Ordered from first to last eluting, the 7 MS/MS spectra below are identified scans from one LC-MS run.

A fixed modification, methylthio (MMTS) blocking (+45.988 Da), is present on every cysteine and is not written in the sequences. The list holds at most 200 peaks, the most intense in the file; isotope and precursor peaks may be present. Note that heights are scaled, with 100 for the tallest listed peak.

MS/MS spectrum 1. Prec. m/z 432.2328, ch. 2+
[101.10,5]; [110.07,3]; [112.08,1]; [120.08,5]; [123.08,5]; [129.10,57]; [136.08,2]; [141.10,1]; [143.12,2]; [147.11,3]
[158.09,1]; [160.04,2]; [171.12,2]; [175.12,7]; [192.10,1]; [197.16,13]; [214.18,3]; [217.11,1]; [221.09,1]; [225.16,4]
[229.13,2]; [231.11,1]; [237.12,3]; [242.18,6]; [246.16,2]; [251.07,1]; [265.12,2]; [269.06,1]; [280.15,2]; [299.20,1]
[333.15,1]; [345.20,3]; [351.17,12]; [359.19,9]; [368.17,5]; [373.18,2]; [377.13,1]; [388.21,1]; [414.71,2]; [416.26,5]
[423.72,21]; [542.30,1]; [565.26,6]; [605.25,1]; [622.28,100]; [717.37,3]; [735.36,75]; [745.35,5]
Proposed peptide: KLGCAVAR, confident
Calculated monoisotopic mass: 862.4517 Da
Mass error: -0.8 ppm
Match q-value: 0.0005
Organism: Heligmosomoides polygyrus
Ion assignments: 175.12 (y1); 416.26 (y4); 565.26 (y5); 622.28 (y6); 735.36 (y7); 242.18 (b2); 299.20 (b3); 158.09 (y1-NH3); 229.13 (y2-NH3); 605.25 (y6-NH3); 225.16 (b2-NH3); 423.72 (parent-NH3++); 377.13 (internal GCAV)

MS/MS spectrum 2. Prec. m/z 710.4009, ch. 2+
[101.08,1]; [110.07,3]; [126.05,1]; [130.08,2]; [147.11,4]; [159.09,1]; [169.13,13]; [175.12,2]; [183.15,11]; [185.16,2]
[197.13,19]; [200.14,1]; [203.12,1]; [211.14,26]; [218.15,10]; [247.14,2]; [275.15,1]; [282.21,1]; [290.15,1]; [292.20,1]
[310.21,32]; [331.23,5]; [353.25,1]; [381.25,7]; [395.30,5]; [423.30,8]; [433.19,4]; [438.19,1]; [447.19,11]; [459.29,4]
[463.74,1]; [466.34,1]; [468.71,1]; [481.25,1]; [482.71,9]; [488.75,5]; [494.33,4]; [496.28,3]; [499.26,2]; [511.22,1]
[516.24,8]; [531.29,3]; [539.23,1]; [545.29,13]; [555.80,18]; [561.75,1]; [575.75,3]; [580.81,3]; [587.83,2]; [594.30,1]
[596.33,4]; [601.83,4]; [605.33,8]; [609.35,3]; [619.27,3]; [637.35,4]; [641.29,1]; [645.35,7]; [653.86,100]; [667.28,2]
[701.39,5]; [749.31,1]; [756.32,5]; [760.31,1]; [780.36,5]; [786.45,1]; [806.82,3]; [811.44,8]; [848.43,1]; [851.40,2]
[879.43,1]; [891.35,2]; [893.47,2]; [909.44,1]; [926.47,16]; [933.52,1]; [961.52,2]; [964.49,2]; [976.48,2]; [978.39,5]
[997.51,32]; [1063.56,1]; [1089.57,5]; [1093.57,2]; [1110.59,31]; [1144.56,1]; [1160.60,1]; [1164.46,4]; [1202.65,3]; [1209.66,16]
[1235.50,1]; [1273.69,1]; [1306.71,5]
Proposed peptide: IPVLADTNHQIAK, confident
Calculated monoisotopic mass: 1418.7882 Da
Mass error: -0.6 ppm
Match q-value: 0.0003
Organism: Heligmosomoides polygyrus
Ion assignments: 147.11 (y1); 218.15 (y2); 331.23 (y3); 459.29 (y4); 811.44 (y7); 926.47 (y8); 463.74 (y8++); 997.51 (y9); 499.26 (y9++); 1110.59 (y10); 555.80 (y10++); 1209.66 (y11); 605.33 (y11++); 1306.71 (y12); 653.86 (y12++); 211.14 (b2); 310.21 (b3); 423.30 (b4); 494.33 (b5); 961.52 (b9); 1089.57 (b10); 545.29 (b10++); 1202.65 (b11); 601.83 (b11++); 1273.69 (b12); 637.35 (b12++); 200.14 (y2-H2O); 909.44 (y8-NH3); 1093.57 (y10-NH3); 596.33 (y11-H2O++); 645.35 (y12-NH3++); 292.20 (b3-H2O); 183.15 (a2); 395.30 (a4); 466.34 (a5); 933.52 (a9); 701.39 (parent-H2O++); 169.13 (internal PV-CO); 197.13 (internal PV); 381.25 (internal PVLA); 496.28 (internal PVLAD); 110.07 (H immonium)
Further peaks fit a co-eluting peptide: REEPEDHAWSMEDPEDR/3 at m/z 709.96, with 175.12 (y1); 290.15 (y2); 516.24 (y4); 641.29 (b5); 756.32 (b6); 760.31 (y6); 891.35 (y7); 1164.46 (y9); 1235.50 (y10)

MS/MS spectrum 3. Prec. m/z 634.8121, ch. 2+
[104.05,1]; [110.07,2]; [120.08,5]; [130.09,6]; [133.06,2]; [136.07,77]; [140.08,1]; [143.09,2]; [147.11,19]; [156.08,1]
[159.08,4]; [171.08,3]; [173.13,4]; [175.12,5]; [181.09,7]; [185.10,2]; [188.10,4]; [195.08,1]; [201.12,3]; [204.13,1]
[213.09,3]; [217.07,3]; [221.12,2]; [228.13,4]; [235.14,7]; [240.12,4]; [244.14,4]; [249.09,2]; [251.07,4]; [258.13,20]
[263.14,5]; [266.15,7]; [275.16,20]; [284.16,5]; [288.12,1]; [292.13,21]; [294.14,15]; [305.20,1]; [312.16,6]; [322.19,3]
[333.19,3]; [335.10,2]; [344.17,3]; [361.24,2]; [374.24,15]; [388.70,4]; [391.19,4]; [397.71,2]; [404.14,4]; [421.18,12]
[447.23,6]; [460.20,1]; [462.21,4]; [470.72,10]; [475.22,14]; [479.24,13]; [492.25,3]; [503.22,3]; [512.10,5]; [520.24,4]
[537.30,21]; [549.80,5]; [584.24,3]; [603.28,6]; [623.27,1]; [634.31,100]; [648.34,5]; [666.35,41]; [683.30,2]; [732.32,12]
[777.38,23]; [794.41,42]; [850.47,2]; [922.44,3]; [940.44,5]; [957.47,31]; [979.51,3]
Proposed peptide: [Gln->pyro-Glu]-QTVYQEYVQK, confident
Calculated monoisotopic mass: 1267.6085 Da
Mass error: +0.9 ppm
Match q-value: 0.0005
Organism: Heligmosomoides polygyrus
Ion assignments: 537.30 (y4); 666.35 (y5); 794.41 (y6); 397.71 (y6++); 957.47 (y7); 479.24 (y7++); 213.09 (b2); 312.16 (b3); 475.22 (b4); 603.28 (b5); 732.32 (b6); 130.09 (y1-NH3); 648.34 (y5-H2O); 777.38 (y6-NH3); 388.70 (y6-H2O++); 940.44 (y7-NH3); 470.72 (y7-NH3++); 195.08 (b2-H2O); 294.14 (b3-H2O); 284.16 (a3); 447.23 (a4); 235.14 (internal VY-CO); 263.14 (internal VY); 292.13 (internal YQ); 492.25 (internal TVYQ); 584.24 (internal YQEY); 136.07 (Y immonium)

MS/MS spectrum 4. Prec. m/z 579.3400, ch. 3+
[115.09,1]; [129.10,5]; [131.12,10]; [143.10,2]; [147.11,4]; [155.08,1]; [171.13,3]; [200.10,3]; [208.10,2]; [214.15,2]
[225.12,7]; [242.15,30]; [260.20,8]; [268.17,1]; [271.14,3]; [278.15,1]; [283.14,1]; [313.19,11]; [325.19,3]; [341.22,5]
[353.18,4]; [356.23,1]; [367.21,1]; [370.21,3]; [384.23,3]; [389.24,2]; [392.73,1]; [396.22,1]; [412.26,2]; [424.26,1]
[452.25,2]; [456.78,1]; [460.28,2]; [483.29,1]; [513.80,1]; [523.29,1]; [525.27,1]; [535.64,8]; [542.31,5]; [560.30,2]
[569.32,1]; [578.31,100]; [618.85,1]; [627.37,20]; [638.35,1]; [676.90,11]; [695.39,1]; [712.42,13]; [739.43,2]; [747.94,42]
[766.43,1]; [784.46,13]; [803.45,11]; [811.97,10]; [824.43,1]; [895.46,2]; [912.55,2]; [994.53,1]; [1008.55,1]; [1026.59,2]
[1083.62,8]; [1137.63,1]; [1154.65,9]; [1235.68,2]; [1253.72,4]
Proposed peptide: IQAAVVAGNKPNLAELK, confident
Calculated monoisotopic mass: 1734.9992 Da
Mass error: -0.6 ppm
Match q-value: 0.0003
Organism: Heligmosomoides polygyrus
Ion assignments: 147.11 (y1); 260.20 (y2); 389.24 (y3); 460.28 (y4); 784.46 (y7); 392.73 (y7++); 912.55 (y8); 456.78 (y8++); 1026.59 (y9); 513.80 (y9++); 1083.62 (y10); 542.31 (y10++); 1154.65 (y11); 1253.72 (y12); 627.37 (y12++); 676.90 (y13++); 712.42 (y14++); 747.94 (y15++); 811.97 (y16++); 242.15 (b2); 483.29 (b5); 1137.63 (y11-NH3); 618.85 (y12-NH3++); 739.43 (y15-NH3++); 803.45 (y16-NH3++); 225.12 (b2-NH3); 214.15 (a2); 200.10 (internal QA); 271.14 (internal QAA); 325.19 (internal PNL); 341.22 (internal AAVV); 370.21 (internal QAAV); 396.22 (internal PNLA); 525.27 (internal PNLAE); 638.35 (internal PNLAEL)

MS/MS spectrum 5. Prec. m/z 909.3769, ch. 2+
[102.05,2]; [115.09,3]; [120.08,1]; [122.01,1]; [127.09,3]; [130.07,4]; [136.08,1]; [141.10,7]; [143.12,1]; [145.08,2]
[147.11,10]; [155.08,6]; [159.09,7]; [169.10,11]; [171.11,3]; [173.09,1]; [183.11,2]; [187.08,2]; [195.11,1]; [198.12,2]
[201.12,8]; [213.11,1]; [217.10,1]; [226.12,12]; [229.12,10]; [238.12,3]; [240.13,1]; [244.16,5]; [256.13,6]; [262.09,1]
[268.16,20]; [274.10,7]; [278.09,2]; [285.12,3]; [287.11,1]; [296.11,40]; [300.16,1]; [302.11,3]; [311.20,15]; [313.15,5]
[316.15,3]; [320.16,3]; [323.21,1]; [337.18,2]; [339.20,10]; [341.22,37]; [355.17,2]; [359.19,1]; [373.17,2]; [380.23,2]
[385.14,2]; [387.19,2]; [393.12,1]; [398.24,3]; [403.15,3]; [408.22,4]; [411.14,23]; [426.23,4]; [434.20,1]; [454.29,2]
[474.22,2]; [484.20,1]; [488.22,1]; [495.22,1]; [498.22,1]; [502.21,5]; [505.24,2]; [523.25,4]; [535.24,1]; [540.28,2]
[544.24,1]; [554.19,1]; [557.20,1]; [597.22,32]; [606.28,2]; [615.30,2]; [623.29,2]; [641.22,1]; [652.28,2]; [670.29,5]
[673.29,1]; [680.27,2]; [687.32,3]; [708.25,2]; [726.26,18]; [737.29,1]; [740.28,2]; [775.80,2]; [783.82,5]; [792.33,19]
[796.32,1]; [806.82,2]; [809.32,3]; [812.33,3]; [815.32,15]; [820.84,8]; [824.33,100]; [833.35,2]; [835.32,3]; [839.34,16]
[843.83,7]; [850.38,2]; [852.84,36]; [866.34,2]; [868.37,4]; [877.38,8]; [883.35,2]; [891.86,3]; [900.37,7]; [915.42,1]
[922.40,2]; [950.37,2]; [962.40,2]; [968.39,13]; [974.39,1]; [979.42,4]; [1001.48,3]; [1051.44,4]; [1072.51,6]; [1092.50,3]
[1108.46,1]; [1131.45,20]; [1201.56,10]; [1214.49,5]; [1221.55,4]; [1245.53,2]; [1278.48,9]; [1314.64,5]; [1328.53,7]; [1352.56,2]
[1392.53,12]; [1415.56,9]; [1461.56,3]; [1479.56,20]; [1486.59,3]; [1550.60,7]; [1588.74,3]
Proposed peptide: LGPASNM[Oxidation]YELEWDCK, confident
Calculated monoisotopic mass: 1816.7470 Da
Mass error: -4.3 ppm
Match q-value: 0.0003
Organism: Heligmosomoides polygyrus
Ion assignments: 296.11 (y2); 411.14 (y3); 597.22 (y4); 726.26 (y5); 839.34 (y6); 968.39 (y7); 1131.45 (y8); 1278.48 (y9); 1392.53 (y10); 1479.56 (y11); 740.28 (y11++); 1550.60 (y12); 775.80 (y12++); 824.33 (y13++); 852.84 (y14++); 268.16 (b3); 339.20 (b4); 426.23 (b5); 540.28 (b6); 687.32 (b7); 850.38 (b8); 979.42 (b9); 1092.50 (b10); 1221.55 (b11); 393.12 (y3-H2O); 708.25 (y5-H2O); 950.37 (y7-H2O); 1214.49 (y9-CH4SO); 1328.53 (y10-CH4SO); 1415.56 (y11-CH4SO); 1461.56 (y11-H2O); 1486.59 (y12-CH4SO); 792.33 (y13-CH4SO++); 815.32 (y13-H2O++); 820.84 (y14-CH4SO++); 843.83 (y14-H2O++); 408.22 (b5-H2O); 523.25 (b6-NH3); 670.29 (b7-NH3); 833.35 (b8-NH3); 915.42 (b9-CH4SO); 143.12 (a2); 311.20 (a4); 398.24 (a5); 877.38 (parent-CH4SO++); 900.37 (parent-H2O++); 127.09 (internal GP-CO); 141.10 (internal PA-CO); 155.08 (internal GP); 169.10 (internal PA); 226.12 (internal GPA); 262.09 (internal NM[Oxidation]); 302.11 (internal WD); 313.15 (internal GPAS); 535.24 (internal YELE); 544.24 (internal LEWD); 554.19 (internal NM[Oxidation]YE); 680.27 (internal PASNM[Oxidation]Y); 102.05 (E immonium); 136.08 (Y immonium); 159.09 (W immonium)
Further peaks fit a co-eluting peptide: VESGEIEADWDMLPPK/2 at m/z 908.43, with 229.12 (b2); 244.16 (y2); 316.15 (b3); 341.22 (y3); 373.17 (b4); 502.21 (b5); 615.30 (b6); 1001.48 (y8); 1072.51 (y9); 1201.56 (y10); 1314.64 (y11)

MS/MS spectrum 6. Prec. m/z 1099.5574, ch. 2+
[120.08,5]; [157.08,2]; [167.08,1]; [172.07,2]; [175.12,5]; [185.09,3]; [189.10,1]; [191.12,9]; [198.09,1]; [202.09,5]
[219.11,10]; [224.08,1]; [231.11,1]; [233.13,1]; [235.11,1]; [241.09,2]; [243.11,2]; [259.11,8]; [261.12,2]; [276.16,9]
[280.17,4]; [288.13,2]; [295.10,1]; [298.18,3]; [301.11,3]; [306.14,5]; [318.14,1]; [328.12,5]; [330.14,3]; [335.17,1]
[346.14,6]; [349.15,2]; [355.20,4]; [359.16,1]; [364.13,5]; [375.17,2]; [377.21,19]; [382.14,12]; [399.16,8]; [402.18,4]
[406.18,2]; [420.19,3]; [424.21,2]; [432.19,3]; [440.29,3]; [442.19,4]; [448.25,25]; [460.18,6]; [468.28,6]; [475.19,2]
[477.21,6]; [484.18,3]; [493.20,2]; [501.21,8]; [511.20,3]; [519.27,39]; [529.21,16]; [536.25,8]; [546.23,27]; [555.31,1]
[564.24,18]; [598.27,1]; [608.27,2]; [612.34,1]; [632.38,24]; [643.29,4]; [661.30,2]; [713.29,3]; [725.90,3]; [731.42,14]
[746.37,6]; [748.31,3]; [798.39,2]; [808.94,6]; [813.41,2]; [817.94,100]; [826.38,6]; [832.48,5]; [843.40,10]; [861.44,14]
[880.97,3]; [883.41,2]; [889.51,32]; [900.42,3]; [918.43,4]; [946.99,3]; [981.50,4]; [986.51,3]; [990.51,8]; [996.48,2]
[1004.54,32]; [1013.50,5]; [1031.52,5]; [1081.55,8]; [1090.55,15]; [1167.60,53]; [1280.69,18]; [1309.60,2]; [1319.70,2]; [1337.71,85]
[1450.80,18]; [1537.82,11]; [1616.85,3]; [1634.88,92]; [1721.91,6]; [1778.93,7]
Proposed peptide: AFSNGSPSLGLYDGTVLAATTR, confident
Calculated monoisotopic mass: 2197.1015 Da
Mass error: -0.6 ppm
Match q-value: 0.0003
Organism: Heligmosomoides polygyrus
Ion assignments: 175.12 (y1); 377.21 (y3); 448.25 (y4); 632.38 (y6); 889.51 (y9); 1004.54 (y10); 1167.60 (y11); 1280.69 (y12); 1337.71 (y13); 1450.80 (y14); 725.90 (y14++); 1537.82 (y15); 1634.88 (y16); 817.94 (y16++); 1721.91 (y17); 1778.93 (y18); 946.99 (y19++); 990.51 (y20++); 219.11 (b2); 306.14 (b3); 420.19 (b4); 477.21 (b5); 564.24 (b6); 661.30 (b7); 918.43 (b10); 1031.52 (b11); 1309.60 (b13); 1319.70 (y13-H2O); 1616.85 (y16-H2O); 808.94 (y16-H2O++); 880.97 (y18-H2O++); 981.50 (y20-H2O++); 288.13 (b3-H2O); 402.18 (b4-H2O); 460.18 (b5-NH3); 546.23 (b6-H2O); 643.29 (b7-H2O); 843.40 (b9-H2O); 900.42 (b10-H2O); 1013.50 (b11-H2O); 191.12 (a2); 536.25 (a6); 1090.55 (parent-H2O++); 167.08 (internal SP-H2O); 172.07 (internal NG); 185.09 (internal SP); 235.11 (internal FS); 241.09 (internal SNG-H2O); 259.11 (internal SNG); 280.17 (internal PSL-H2O); 298.18 (internal PSL); 346.14 (internal SNGS); 349.15 (internal FSN); 355.20 (internal PSLG); 406.18 (internal FSNG); 468.28 (internal PSLGL); 120.08 (F immonium)

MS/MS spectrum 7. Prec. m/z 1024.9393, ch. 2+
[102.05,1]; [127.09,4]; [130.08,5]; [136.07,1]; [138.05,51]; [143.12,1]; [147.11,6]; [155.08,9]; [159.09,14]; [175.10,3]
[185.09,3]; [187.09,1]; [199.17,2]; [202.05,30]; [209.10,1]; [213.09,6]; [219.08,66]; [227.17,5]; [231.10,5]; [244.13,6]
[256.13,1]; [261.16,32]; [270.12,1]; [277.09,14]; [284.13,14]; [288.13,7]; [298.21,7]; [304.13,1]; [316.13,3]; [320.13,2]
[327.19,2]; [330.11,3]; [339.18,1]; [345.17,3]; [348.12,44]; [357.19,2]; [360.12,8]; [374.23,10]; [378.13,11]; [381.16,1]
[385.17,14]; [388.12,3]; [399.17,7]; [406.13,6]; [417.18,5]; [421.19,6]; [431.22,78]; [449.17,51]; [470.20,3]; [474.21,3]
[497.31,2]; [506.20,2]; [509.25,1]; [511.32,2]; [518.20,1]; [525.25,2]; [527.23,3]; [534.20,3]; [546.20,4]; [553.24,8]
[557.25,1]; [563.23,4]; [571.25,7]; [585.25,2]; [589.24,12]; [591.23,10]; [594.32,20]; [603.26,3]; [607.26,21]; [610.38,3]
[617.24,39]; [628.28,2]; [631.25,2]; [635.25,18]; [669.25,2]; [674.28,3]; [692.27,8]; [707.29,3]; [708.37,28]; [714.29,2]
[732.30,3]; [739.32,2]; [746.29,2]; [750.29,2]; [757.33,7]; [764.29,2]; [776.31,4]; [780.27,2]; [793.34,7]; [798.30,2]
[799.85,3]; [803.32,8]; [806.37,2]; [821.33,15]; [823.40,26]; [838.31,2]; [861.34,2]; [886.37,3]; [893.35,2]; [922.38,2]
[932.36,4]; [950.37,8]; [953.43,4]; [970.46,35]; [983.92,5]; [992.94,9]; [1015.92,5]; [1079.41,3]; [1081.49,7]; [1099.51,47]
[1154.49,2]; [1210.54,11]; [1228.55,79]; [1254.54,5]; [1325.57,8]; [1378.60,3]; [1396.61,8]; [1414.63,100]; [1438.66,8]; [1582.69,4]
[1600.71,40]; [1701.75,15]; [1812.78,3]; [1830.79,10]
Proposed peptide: AM[Oxidation]ETWWEEFDNYGLNK, confident
Calculated monoisotopic mass: 2047.8622 Da
Mass error: +0.9 ppm
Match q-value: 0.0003
Organism: Heligmosomoides polygyrus
Ion assignments: 147.11 (y1); 261.16 (y2); 594.32 (y5); 708.37 (y6); 823.40 (y7); 970.46 (y8); 1099.51 (y9); 1228.55 (y10); 1414.63 (y11); 1600.71 (y12); 1701.75 (y13); 1830.79 (y14); 219.08 (b2); 348.12 (b3); 449.17 (b4); 635.25 (b5); 821.33 (b6); 950.37 (b7); 1079.41 (b8); 244.13 (y2-NH3); 806.37 (y7-NH3); 953.43 (y8-NH3); 1081.49 (y9-H2O); 1210.54 (y10-H2O); 1396.61 (y11-H2O); 1582.69 (y12-H2O); 1812.78 (y14-H2O); 155.08 (b2-CH4SO); 330.11 (b3-H2O); 385.17 (b4-CH4SO); 617.24 (b5-H2O); 757.33 (b6-CH4SO); 803.32 (b6-H2O); 886.37 (b7-CH4SO); 932.36 (b7-H2O); 320.13 (a3); 607.26 (a5); 793.34 (a6); 922.38 (a7); 992.94 (parent-CH4SO++); 1015.92 (parent-H2O++); 231.10 (internal ET); 270.12 (internal TW-H2O); 277.09 (internal M[Oxidation]E); 288.13 (internal TW); 360.12 (internal M[Oxidation]ET-H2O); 378.13 (internal M[Oxidation]ET); 417.18 (internal ETW); 474.21 (internal TWW); 603.26 (internal ETWW); 631.25 (internal WWEE); 136.07 (Y immonium); 159.09 (W immonium)

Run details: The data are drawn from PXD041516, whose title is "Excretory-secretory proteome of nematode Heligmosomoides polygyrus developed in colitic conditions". The sample was taken from Heligmosomoides polygyrus bakeri. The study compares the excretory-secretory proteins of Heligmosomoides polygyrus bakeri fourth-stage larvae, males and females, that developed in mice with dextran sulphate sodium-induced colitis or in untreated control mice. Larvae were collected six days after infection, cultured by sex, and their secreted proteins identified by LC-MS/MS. Sample details: material: excretory-secretory products; time: L4 stage (6 days post infection). The peptides result from digestion with trypsin. MS used: LTQ Orbitrap Elite.